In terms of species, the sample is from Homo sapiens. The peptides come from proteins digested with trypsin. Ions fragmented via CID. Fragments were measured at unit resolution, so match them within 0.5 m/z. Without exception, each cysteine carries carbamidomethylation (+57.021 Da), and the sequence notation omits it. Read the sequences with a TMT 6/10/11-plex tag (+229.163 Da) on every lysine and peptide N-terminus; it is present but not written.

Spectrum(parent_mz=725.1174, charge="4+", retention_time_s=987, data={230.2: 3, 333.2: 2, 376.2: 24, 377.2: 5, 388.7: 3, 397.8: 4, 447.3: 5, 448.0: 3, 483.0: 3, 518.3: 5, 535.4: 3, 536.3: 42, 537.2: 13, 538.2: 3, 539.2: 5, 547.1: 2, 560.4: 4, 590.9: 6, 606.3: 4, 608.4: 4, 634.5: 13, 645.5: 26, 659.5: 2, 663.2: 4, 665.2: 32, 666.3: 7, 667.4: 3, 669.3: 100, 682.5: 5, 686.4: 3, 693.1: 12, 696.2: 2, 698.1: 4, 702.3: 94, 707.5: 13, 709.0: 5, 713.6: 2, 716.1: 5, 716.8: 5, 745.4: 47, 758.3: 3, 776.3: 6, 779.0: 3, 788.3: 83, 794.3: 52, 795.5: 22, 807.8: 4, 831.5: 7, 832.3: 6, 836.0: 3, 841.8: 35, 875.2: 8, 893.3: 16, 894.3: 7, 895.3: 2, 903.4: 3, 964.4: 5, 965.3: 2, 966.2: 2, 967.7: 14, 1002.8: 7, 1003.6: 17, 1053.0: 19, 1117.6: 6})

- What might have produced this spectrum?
  REQSHAEISPPAESGQAVEECK - confident

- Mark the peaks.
  669.3 b17^3, 702.3 b18^3 or a4, 788.3 b20^3, 794.3 y4, 745.4 b19^3, 536.3 y2, 841.8 b21^3, 665.2 y3, 645.5 b16^3, 376.2 y1, 1053.0 b18^2, 893.3 y5, 967.7 b16^2, 634.5 b9^2, 537.2 y2 13C, 666.3 y3 13C, 831.5 b13^2, 894.3 y5 13C, 776.3 y4-H2O, 964.4 y6, 377.2 y1 13C, 903.4 b15^2, 965.3 y6 13C

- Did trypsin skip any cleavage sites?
  Missed sites: 1, after R1.

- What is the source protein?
  A-kinase anchor protein 12 (AKAP12, Q02952), residues 245 to 266.

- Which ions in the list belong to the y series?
  y1, y2, y3, y4, y5 and y6.

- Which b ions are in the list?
  b9, b13, b15, b16, b17, b18, b19, b20 and b21.